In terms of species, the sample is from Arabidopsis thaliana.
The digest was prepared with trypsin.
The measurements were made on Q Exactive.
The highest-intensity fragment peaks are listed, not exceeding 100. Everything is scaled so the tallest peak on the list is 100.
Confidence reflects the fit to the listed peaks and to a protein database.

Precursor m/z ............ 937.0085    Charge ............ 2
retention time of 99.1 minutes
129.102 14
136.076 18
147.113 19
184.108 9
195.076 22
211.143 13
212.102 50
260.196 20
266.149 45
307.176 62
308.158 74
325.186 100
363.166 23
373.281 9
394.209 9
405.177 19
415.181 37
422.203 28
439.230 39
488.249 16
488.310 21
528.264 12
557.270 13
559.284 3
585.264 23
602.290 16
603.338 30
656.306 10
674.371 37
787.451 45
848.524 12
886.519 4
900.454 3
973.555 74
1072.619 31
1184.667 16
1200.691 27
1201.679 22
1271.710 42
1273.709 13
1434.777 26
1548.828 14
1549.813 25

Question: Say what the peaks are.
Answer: y1-H2O (129.102); Imm-Y (136.076); y1 (147.113); a2 (184.108); b2-NH3 (195.076); int(PL) (211.143); b2 (212.102); y2 (260.196); b3-H2O (307.176); b3-NH3 (308.158); b3 (325.186); int(YAQ) (363.166); y3 (373.281); int(LADD) (415.181); b4-NH3 (422.203); b4 (439.230); int(PLNY) (488.249); y4 (488.310); int(PLNYA) (559.284); b5-NH3 (585.264); b5 (602.290); y5 (603.338); b6-NH3 (656.306); y6 (674.371); y7 (787.451); y8 (886.519); b8 (900.454); y9 (973.555); y10 (1072.619); y11 (1200.691); y12 (1271.710); y13 (1434.777); y14 (1548.828)

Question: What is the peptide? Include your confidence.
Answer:
- NPLNYAQVSVLADDILK - 99%

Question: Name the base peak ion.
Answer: The ion observed at m/z 325.186 is b3. It represents the first 3 residues (NPL), charge 1+.